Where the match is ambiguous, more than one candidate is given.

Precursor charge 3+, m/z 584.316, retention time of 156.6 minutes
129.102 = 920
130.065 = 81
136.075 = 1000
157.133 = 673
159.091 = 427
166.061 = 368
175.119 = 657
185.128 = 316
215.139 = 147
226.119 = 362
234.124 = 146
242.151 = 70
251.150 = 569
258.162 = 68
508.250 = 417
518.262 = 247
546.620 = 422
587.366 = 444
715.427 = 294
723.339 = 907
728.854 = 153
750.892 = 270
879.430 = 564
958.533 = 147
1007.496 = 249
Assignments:
* 175.12 = y1
* 251.15 = b2
* 587.37 = y4
* 159.09 = W immonium
* 546.62 = y13(3+)
* 715.43 = y5
* 750.89 = y12(2+)
* 958.53 = y7
* 242.15 = int. GAI
Candidate: IHDWGAIDKQWIIR - 90%
Modifications: none | Elemental formula: C82H123N23O20 | Share of listed intensity explained: 33% | Backbone bonds with an ion: 6 of 13 | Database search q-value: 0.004 | Species: Pseudomonas putida | Neutral mass: 1749.926 Da

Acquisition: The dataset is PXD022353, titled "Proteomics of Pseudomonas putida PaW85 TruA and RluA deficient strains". The sample was prepared from Pseudomonas putida KT2440. Conditions of this sample: strain: PaW85 (KT2440 isogenic); material: whole cells; genotype: wild type; medium: M9 glucose + casamino acids; time: mid-log phase. Protease: trypsin. Spectra were acquired on LTQ Orbitrap XL.